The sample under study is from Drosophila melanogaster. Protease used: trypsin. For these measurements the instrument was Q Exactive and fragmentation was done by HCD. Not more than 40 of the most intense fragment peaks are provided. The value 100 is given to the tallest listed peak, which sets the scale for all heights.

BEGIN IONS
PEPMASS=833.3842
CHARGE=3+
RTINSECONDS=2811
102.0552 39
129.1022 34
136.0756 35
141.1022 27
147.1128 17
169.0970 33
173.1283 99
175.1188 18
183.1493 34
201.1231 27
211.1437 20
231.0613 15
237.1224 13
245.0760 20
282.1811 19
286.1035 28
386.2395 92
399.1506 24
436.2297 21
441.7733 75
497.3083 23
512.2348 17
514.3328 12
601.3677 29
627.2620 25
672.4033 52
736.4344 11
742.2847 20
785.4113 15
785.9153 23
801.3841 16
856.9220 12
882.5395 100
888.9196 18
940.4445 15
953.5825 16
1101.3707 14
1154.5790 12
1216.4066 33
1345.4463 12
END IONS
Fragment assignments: 147.11 y1 | 386.24 y4 | 514.33 y5 | 601.37 y6 | 672.40 y7 | 882.54 y9 | 441.77 y9^2+ | 953.58 y10 | 201.12 b2 | 129.10 y1-H2O | 497.31 y5-NH3 | 173.13 a2 | 141.10 int PA-CO | 169.10 int PA | 183.15 int LP-CO | 211.14 int LP | 231.06 int N(+0.98)D | 245.08 int DE | 282.18 int LPA | 399.15 int PAN(+0.98)D | 512.23 int PAN(+0.98)DL | 627.26 int PAN(+0.98)DLD | 102.06 imm. E
Potential peptides:
#1 SLPAN(+0.98)DLDDEDDDEAPLASKPAAK [likely, 70%]
Neutral mass: 2497.131 Da